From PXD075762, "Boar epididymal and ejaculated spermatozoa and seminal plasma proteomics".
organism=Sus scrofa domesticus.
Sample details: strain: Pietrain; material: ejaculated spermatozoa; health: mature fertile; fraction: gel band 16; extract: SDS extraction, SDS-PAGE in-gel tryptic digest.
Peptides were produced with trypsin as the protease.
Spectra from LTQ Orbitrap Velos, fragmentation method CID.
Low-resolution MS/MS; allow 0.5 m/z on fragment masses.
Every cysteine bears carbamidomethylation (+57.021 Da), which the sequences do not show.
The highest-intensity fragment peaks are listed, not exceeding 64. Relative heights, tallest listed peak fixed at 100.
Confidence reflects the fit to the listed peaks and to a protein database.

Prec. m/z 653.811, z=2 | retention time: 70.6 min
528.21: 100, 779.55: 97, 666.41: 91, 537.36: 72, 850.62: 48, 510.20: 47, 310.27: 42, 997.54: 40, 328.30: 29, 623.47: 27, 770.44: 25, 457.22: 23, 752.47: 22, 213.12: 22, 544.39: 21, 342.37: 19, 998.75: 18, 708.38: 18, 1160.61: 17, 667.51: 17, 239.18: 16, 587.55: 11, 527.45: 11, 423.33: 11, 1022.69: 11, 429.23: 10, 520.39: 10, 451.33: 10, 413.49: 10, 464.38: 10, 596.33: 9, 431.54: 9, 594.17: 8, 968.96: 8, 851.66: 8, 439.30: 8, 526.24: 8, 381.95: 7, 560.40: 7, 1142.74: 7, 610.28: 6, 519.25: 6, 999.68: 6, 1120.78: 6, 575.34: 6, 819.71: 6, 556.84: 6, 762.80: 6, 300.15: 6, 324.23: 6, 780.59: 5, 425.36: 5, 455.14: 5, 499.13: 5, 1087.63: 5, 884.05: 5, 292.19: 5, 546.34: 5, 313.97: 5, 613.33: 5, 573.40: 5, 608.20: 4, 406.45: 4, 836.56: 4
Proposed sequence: (fo)-SPDEALENIYK
Estimated confidence: probable
Mods: formylation on the N-terminus
Theoretical neutral mass: 1305.6089 Da
Protein's organism: Sus scrofa
Precursor neutral mass: 1305.607 Da
Residues whose order the peaks leave open: none
Annotated peaks: 213.12 b2 | 292.19 y2-H2O | 300.15 a3 | 310.27 y2 | 328.30 b3 | 423.33 y3 | 429.23 a4 | 439.30 b4-H2O | 457.22 b4 | 510.20 b5-H2O | 520.39 y4-NH3 | 528.21 b5 | 537.36 y4 | 587.55 y10-H2O²⁺ | 596.33 y10²⁺ | 613.33 a6 | 666.41 y5 | 667.51 y5 M+1 | 752.47 b7-H2O | 770.44 b7 | 779.55 y6 | 780.59 y6 M+1 | 850.62 y7 | 851.66 y7 M+1 | 997.54 b9 | 1160.61 b10